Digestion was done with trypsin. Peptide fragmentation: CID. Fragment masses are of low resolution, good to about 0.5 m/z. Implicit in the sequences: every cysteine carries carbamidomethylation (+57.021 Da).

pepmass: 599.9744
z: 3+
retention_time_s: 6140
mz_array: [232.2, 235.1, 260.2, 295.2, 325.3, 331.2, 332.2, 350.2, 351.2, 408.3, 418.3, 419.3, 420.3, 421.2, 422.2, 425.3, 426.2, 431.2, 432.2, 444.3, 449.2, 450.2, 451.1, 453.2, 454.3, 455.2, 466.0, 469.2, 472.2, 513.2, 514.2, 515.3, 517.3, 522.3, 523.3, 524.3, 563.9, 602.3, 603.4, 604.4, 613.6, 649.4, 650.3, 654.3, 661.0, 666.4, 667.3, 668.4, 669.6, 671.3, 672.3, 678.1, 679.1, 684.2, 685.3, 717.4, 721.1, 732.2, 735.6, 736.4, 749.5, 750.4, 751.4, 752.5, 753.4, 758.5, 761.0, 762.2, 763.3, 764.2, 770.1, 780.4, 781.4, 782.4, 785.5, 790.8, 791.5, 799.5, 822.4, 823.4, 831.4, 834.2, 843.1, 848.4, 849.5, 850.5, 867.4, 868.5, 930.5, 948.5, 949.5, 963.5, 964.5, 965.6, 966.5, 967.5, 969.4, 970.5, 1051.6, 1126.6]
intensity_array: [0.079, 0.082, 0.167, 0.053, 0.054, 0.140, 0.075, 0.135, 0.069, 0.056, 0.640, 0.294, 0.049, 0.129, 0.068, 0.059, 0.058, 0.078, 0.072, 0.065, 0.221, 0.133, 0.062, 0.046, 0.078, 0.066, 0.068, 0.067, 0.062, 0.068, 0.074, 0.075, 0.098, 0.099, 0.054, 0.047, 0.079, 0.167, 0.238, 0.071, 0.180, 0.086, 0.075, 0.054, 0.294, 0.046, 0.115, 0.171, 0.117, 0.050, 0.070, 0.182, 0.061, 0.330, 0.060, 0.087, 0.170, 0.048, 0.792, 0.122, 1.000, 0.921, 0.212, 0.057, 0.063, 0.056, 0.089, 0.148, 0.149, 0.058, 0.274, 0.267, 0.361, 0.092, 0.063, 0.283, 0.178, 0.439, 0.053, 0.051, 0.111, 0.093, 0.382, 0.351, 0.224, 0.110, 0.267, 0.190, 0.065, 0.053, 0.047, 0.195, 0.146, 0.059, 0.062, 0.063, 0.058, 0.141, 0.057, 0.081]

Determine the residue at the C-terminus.
Lysine (K)

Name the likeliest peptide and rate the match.
LSQDEVPVVFHDGDLK 99%

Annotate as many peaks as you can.
735.6	y13++
799.5	y14++
843.1	y15++
684.2	y6 or b12++
770.1	b14++
678.1	y12++
613.6	y11++
260.2	y2
667.3	y6-NH3
831.4	y7
761.0	b14-H2O++
1126.6	y10
563.9	y10++
515.3	y9++
672.3	b6
466.0	y8++
444.3	b4
930.5	y8
967.5	b9
654.3	b6-H2O

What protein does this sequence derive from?
GP-PDE domain-containing protein (Bd2198, Q6ML24, Bdellovibrio bacteriovorus), residues 72 to 87.

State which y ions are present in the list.
y2, y7, y8, y9, y10, y11, y12, y13, y14 and y15.

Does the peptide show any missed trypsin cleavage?
No missed cleavages.

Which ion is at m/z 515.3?
That's y9++ at m/z 515.3, in other words the last 9 residues (VVFHDGDLK), charge 2+.